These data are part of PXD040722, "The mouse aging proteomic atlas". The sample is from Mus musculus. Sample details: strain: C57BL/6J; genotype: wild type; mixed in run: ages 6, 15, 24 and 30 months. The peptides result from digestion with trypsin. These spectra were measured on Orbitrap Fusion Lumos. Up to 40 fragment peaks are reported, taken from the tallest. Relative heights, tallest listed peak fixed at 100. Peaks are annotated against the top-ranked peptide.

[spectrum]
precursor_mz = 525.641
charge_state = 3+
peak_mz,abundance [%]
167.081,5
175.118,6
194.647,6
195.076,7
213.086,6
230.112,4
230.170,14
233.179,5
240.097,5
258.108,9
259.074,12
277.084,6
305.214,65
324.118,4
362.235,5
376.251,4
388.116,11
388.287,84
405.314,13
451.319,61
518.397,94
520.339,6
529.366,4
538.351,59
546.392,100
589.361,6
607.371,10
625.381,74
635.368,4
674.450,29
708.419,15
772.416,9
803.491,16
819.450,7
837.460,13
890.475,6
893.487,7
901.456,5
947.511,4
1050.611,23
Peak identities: y(1) at 451.32; y(2) at 538.35; y(3) at 625.38; y(4) at 772.42; y(5) at 901.46; b(2) at 546.39; b(3) at 674.45; b(4) at 803.49; y(2)-H2O at 520.34; y(3)-H2O at 607.37; y(4)-CH4SO at 708.42; y(5)-CH4SO at 837.46; b(2)-NH3 at 529.37; a(1) at 405.31; a(2) at 518.40; internal QE-CO at 230.11; internal QE-H2O at 240.10; internal QE at 258.11; internal EM(ox)-H2O at 259.07; internal EM(ox) at 277.08; cleaved tag at 305.21
Hits:
- K(tmtpro)LQEM(ox)SSK(tmtpro): 85%
- (tmtpro)-KLQEM(ox)SSK(tmtpro): 10%
Modifications: a TMTpro tag on K1, oxidation on M5 and a TMTpro tag on K8
Monoisotopic mass: 1573.8995 Da
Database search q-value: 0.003
Species: Mus musculus
Precursor neutral mass: 1573.901 Da
Residues whose order the peaks leave open: K1-L2